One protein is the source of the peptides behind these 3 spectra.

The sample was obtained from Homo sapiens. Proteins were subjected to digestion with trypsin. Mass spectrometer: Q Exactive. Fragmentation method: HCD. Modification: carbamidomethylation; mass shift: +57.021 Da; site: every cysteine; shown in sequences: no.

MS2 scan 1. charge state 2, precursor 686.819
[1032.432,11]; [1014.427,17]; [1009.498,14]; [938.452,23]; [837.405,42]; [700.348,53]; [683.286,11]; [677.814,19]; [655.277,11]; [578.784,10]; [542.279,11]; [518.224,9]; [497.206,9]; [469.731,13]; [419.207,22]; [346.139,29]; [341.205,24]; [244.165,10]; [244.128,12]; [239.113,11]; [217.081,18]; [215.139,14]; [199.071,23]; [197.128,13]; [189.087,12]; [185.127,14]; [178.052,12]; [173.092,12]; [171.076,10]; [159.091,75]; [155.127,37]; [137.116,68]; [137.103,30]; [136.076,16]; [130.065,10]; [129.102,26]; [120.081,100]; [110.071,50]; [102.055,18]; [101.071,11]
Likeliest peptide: ESFATHGTSNWK(+8.01), 0.99
Peak identities:
[1032.432,11] b10; [1014.427,17] b10-H2O; [1009.498,14] y9; [938.452,23] y8; [837.405,42] y7; [700.348,53] y6; [683.286,11] unknown; [677.814,19] parent-H2O++; [655.277,11] b6-H2O; [578.784,10] y10++; [542.279,11] y4; [518.224,9] b5-H2O; [497.206,9] unknown; [469.731,13] y8++; [419.207,22] y7++; [346.139,29] b3-H2O; [341.205,24] y2; [244.165,10] unknown; [244.128,12] unknown; [239.113,11] internal-TH; [217.081,18] b2; [215.139,14] unknown; [199.071,23] b2-H2O; [197.128,13] unknown; [189.087,12] a2; [185.127,14] unknown; [178.052,12] unknown; [173.092,12] internal-AT; [171.076,10] unknown; [159.091,75] imm(W); [155.127,37] y1; [137.116,68] y1-H2O; [137.103,30] unknown; [136.076,16] unknown; [130.065,10] unknown; [129.102,26] unknown; [120.081,100] imm(F); [110.071,50] imm(H); [102.055,18] a1; [101.071,11] unknown

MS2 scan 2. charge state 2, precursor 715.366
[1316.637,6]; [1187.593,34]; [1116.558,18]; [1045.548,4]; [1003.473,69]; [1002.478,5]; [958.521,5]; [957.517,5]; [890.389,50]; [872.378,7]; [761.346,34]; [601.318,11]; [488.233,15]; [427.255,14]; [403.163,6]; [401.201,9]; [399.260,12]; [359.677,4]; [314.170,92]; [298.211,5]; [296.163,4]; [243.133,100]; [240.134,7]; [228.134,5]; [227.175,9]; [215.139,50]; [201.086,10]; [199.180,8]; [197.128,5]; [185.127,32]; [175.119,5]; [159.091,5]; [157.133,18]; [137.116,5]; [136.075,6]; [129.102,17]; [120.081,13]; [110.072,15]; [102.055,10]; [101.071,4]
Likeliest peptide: IEAILECLSSER(+10.01), 0.99
Peak identities:
[1316.637,6] y11; [1187.593,34] y10; [1116.558,18] b10; [1045.548,4] unknown; [1003.473,69] y8; [1002.478,5] unknown; [958.521,5] unknown; [957.517,5] unknown; [890.389,50] y7; [872.378,7] y7-H2O; [761.346,34] y6; [601.318,11] y5; [488.233,15] y4; [427.255,14] b4; [403.163,6] internal-LEC; [401.201,9] y3; [399.260,12] a4; [359.677,4] unknown; [314.170,92] b3; [298.211,5] internal-AIL; [296.163,4] b3-H2O; [243.133,100] b2; [240.134,7] unknown; [228.134,5] unknown; [227.175,9] internal-IL; [215.139,50] a2; [201.086,10] internal-EA; [199.180,8] internal-IL-CO; [197.128,5] unknown; [185.127,32] y1; [175.119,5] unknown; [159.091,5] unknown; [157.133,18] unknown; [137.116,5] unknown; [136.075,6] unknown; [129.102,17] unknown; [120.081,13] unknown; [110.072,15] unknown; [102.055,10] imm(E); [101.071,4] unknown

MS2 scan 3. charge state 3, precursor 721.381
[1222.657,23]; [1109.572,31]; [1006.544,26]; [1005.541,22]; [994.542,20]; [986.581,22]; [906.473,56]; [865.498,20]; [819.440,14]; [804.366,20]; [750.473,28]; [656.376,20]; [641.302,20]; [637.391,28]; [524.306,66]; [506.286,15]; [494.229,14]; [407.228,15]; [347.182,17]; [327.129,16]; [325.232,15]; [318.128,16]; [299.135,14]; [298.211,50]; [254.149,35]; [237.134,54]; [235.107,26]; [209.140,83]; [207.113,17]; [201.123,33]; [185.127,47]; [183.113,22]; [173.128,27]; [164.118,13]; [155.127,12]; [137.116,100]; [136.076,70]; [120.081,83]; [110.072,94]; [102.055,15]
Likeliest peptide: HVQEFYK(+8.01)LDEDIIPELR(+10.01), 0.99
Peak identities:
[1222.657,23] y10; [1109.572,31] y9; [1006.544,26] unknown; [1005.541,22] unknown; [994.542,20] y8; [986.581,22] unknown; [906.473,56] unknown; [865.498,20] y7; [819.440,14] unknown; [804.366,20] b6; [750.473,28] y6; [656.376,20] unknown; [641.302,20] b5; [637.391,28] y5; [524.306,66] y4; [506.286,15] unknown; [494.229,14] b4; [407.228,15] unknown; [347.182,17] b3-H2O; [327.129,16] unknown; [325.232,15] unknown; [318.128,16] unknown; [299.135,14] unknown; [298.211,50] y2; [254.149,35] unknown; [237.134,54] b2; [235.107,26] unknown; [209.140,83] a2; [207.113,17] unknown; [201.123,33] unknown; [185.127,47] y1; [183.113,22] unknown; [173.128,27] unknown; [164.118,13] unknown; [155.127,12] unknown; [137.116,100] unknown; [136.076,70] imm(Y); [120.081,83] imm(F); [110.072,94] imm(H); [102.055,15] imm(E)

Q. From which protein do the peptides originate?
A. Zinc finger MYM-type protein 1 (ZMYM1, Q5SVZ6).

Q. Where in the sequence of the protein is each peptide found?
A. ESFATHGTSNWK (493-504), IEAILECLSSER (893-904), HVQEFYKLDEDIIPELR (1012-1028).

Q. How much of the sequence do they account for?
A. A total of 41 of 1142 residues (4%).